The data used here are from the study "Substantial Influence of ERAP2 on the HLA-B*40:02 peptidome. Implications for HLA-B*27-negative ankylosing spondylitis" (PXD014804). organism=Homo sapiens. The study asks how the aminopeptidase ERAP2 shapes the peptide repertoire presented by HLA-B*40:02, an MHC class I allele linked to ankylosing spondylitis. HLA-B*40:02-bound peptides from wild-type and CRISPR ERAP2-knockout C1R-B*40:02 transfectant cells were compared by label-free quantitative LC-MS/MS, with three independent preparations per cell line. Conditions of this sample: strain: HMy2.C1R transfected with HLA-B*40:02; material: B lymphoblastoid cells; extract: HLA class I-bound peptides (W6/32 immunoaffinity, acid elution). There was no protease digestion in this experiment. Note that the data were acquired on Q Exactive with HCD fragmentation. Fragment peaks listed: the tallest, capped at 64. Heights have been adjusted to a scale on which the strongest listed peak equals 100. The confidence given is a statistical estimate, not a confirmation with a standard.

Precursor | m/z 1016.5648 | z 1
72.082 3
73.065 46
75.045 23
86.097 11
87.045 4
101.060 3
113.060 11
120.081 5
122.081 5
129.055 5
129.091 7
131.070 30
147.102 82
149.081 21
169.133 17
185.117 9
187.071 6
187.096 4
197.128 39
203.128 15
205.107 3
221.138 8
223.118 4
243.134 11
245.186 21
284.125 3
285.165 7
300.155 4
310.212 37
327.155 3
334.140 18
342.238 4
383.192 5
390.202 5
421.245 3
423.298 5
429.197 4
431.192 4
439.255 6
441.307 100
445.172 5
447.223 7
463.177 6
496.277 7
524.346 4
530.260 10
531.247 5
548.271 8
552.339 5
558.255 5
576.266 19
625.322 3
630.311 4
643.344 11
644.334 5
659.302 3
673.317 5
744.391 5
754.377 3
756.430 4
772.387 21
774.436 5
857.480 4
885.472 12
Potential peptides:
1. LEFGEPVLL, 99%
Modified residues: none
Theoretical neutral mass: 1015.5590 Da
Error: -1.5 ppm
Explained intensity: 44%
Measured neutral mass: 1015.558 Da
Residues the ladder does not order: L1-E2
Fragment assignments: 72.082 Imm-V; 86.097 Imm-L/I; 120.081 Imm-F; 243.134 b2; 245.186 y2; 284.125 int GEP; 310.212 int PVL; 334.140 int EFG; 383.192 int GEPV; 390.202 b3; 423.298 y4-H2O; 431.192 int FGEP; 439.255 int EPVL; 441.307 y4; 447.223 b4; 548.271 a5; 552.339 y5-H2O; 558.255 b5-H2O; 576.266 b5; 673.317 b6; 744.391 a7; 754.377 b7-H2O; 756.430 y7-H2O; 772.387 b7; 774.436 y7; 857.480 a8; 885.472 b8